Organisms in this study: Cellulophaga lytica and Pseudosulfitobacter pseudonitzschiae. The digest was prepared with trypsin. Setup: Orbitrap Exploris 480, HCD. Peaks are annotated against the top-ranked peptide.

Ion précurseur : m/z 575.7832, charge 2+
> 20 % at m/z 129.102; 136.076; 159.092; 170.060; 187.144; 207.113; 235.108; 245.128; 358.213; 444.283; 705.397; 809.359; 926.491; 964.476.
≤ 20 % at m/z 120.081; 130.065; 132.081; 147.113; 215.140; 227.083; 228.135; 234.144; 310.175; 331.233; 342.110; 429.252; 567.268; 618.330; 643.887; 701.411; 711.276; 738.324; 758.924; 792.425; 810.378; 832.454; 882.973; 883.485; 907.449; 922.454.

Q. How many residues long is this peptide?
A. A total of 10 residues.

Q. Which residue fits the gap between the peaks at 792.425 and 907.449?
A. They sit 115.024 apart, and that matches aspartate (D) (residue mass 115.027).

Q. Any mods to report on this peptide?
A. None.

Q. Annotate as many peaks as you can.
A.
- y1-H2O, 129.102
- imm Y, 136.076
- y1, 147.113
- imm W, 159.092
- y2, 310.175
- p-NH3++, 567.268
- y6, 705.397
- b7-NH3, 711.276
- y7, 792.425
- y8, 907.449
- y9, 964.476

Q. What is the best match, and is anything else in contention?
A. WGDSPNAIYK, probability 99%

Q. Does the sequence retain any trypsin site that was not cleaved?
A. There are none.

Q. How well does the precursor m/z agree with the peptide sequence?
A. The deviation from the calculated m/z of 575.7800 is +5.5 ppm.

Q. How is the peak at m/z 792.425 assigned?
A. m/z: 792.425 | Ion: y7 | Description: the last 7 residues (SPNAIYK), charge 1+